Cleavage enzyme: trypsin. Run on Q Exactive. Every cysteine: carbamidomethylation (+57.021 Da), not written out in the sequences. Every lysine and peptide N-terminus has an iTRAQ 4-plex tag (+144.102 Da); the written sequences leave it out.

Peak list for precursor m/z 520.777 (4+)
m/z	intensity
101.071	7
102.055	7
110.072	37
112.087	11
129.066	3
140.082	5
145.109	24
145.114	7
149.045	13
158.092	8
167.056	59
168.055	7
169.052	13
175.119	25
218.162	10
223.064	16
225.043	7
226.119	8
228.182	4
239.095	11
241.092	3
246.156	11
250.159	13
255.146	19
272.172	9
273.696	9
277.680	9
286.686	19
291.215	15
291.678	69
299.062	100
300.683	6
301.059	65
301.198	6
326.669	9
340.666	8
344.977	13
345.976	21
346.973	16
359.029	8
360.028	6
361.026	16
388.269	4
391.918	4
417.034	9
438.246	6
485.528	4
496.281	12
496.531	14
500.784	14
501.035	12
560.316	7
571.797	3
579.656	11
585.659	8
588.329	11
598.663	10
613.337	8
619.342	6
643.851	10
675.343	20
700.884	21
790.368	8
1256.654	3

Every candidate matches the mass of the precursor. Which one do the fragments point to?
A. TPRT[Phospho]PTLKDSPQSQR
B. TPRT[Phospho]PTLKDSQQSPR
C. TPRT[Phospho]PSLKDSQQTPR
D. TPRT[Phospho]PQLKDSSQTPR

Chosen: D (TPRT[Phospho]PQLKDSSQTPR). Matched b and y ion counts: 5 for A, 6 for B, 6 for C and 9 for D.

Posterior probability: 99%
Marked peaks: 175.119 -> y1 +R | 272.172 -> y2 +P | 675.343 -> y6 | 790.368 -> y7 +D | 588.329 -> y9++ +LK | 700.884 -> y11++ +PQ | 246.156 -> b1 +T | 250.159 -> b3++ +PR | 340.666 -> b4++ +T[Phospho] | 158.092 -> y1-NH3 | 255.146 -> y2-NH3 | 643.851 -> y10-NH3++ | 291.678 -> b4-H3PO4++ | 218.162 -> a1 | 496.281 -> p-H3PO4++++ | 101.071 -> Imm-Q | 112.087 -> Imm-R-NH3 | 145.109 -> cleaved tag | 496.531 -> p-H3PO4++++ isotope